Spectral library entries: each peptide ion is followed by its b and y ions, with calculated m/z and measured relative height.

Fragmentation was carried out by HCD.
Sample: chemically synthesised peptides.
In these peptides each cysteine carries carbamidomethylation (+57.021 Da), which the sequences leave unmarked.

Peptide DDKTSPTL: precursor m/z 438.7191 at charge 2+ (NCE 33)
132.102(999) [y1] 231.061(100) [b2] 233.150(190) [y2] 274.122(40) [b5++] 322.648(60) [b6++]
330.202(120) [y3] 359.156(50) [b3] 460.204(80) [b4] 547.236(559) [b5] 644.289(50) [b6]
646.377(90) [y6] 745.336(120) [b7]

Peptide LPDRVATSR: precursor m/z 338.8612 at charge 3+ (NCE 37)
175.119(999) [y1] 262.151(110) [y2] 345.206(639) [y6++] 363.199(150) [y3] 402.720(450) [y7++]
434.236(420) [y4] 451.246(709) [y8++] 533.304(400) [y5]

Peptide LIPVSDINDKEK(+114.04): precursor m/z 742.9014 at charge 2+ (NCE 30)
227.175(60) [b2] 261.156(60) [y1] 324.228(10) [b3] 518.293(60) [y3] 531.757(20) [y8++]
581.291(20) [y9++] 629.817(999) [y10++] 633.320(40) [y4] 686.359(20) [y11++] 747.363(130) [y5]
860.447(70) [y6] 975.474(60) [y7] 1062.506(400) [y8] 1161.575(60) [y9] 1258.627(170) [y10]

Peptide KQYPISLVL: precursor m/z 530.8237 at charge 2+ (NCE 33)
132.102(290) [y1] 231.170(250) [y2] 257.161(30) [b2] 259.142(20) [b4++] 359.200(70) [b6++]
415.742(20) [b7++] 420.224(130) [b3] 517.277(40) [b4] 630.361(110) [b5] 717.393(480) [b6]
830.477(999) [b7] 929.545(130) [b8]

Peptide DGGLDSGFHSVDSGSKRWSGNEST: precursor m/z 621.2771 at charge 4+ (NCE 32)
120.066(619) [y1] 173.056(799) [b2] 207.098(380) [y2] 230.077(999) [b3] 336.140(20) [y3]
343.161(110) [b4] 458.188(40) [b5] 578.599(50) [y16+++] 627.622(20) [y17+++] 630.291(90) [b18+++]
646.629(50) [y18+++] 648.302(160) [y12++] 659.301(60) [b19+++] 675.640(160) [y19+++] 705.816(20) [y13++]
713.982(310) [y20+++] 716.323(30) [b21+++] 751.677(50) [y21+++] 755.350(30) [y14++] 759.337(30) [b22+++]
770.684(90) [y22+++] 789.691(10) [y23+++] 798.866(110) [y15++] 867.396(110) [y16++] 936.417(20) [y8]
940.930(20) [y17++] 944.932(30) [b18++] 969.440(30) [y18++] 988.448(30) [b19++] 1012.956(40) [y19++]
1070.470(60) [y20++] 1072.469(20) [b11]

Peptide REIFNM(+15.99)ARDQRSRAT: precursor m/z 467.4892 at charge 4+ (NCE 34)
120.066(20) [y1] 273.655(30) [b4++] 286.151(20) [b2] 359.701(999) [y6++] 399.235(60) [b3]
434.236(30) [y4] 546.303(30) [b4] 575.277(200) [b9++] 660.346(20) [b5]

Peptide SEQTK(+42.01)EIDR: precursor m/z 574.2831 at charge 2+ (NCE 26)
175.119(160) [y1] 217.082(579) [b2] 290.146(300) [y2] 345.140(230) [b3] 351.693(50) [y5++]
402.217(40) [y6++] 403.230(240) [y3] 446.188(110) [b4] 466.246(659) [y7++] 530.767(50) [y8++]
532.273(569) [y4] 616.294(50) [b5] 702.378(500) [y5] 745.336(50) [b6] 803.426(999) [y6]
858.420(20) [b7] 931.484(689) [y7]

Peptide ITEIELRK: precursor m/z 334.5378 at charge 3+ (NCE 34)
147.113(559) [y1] 215.139(360) [b2] 303.214(140) [y2] 329.716(70) [y5++] 416.298(749) [y3]
444.761(40) [y7++] 545.341(999) [y4] 658.425(999) [y5] 787.467(190) [y6]

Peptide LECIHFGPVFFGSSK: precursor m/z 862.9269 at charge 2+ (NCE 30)
147.113(210) [y1] 234.145(330) [y2] 243.134(270) [b2] 321.177(230) [y3] 378.198(569) [y4]
403.165(919) [b3] 516.249(120) [b4] 525.267(529) [y5] 527.263(50) [b9++] 600.797(20) [b10++]
605.306(400) [y11++] 653.308(509) [b5] 661.848(60) [y12++] 672.335(420) [y6] 674.331(20) [b11++]
741.864(260) [y13++] 800.376(430) [b6] 806.385(80) [y14++] 857.397(230) [b7] 868.456(310) [y8]
925.478(999) [y9] 1053.519(170) [b9] 1072.546(779) [y10] 1200.587(160) [b10] 1209.605(599) [y11]
1322.689(80) [y12] 1347.655(80) [b11] 1482.720(50) [y13]

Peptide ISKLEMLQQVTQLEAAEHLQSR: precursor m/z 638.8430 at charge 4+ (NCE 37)
175.119(500) [y1] 201.123(350) [b2] 262.151(250) [y2] 320.680(220) [y5++] 385.201(210) [y6++]
390.210(420) [y3] 420.720(190) [y7++] 442.302(110) [b4] 456.238(340) [y8++] 472.268(130) [b8++]
503.294(500) [y4] 520.760(240) [y9++] 536.297(160) [b9++] 571.345(190) [b5] 577.302(569) [y10++]
636.355(460) [b11++] 640.353(849) [y5] 691.855(470) [y12++] 700.384(60) [b12++] 702.385(649) [b6]
741.389(240) [y13++] 764.407(120) [b20+++] 769.395(579) [y6] 805.418(70) [y14++] 815.470(340) [b7]
840.432(739) [y7] 911.469(969) [y8] 943.528(120) [b8] 1040.512(999) [y9] 1071.587(90) [b9]
1153.596(699) [y10] 1281.655(100) [y11] 1382.702(140) [y12]

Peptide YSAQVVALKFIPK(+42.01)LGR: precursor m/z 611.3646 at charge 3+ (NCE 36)
175.119(50) [y1] 232.140(20) [y2] 251.103(130) [b2] 306.695(120) [y5++] 322.140(20) [b3]
345.224(30) [y3] 450.198(50) [b4] 500.819(60) [y8++] 515.330(70) [y4] 557.361(50) [y9++]
612.383(999) [y5] 642.414(90) [y11++] 691.948(30) [y12++] 725.467(270) [y6] 755.977(20) [y13++]
791.496(60) [y14++] 835.012(20) [y15++] 872.535(659) [y7] 1000.630(350) [y8] 1107.620(30) [b10]
1113.714(210) [y9] 1184.751(290) [y10] 1283.820(120) [y11] 1382.888(20) [y12]

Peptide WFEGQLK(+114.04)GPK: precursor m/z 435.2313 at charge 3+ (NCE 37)
147.113(220) [y1] 244.166(360) [y2] 301.187(999) [y3] 334.155(70) [b2] 463.198(50) [b3]
520.219(140) [b4] 543.325(380) [y4] 656.409(150) [y5] 784.468(140) [y6] 841.489(100) [y7]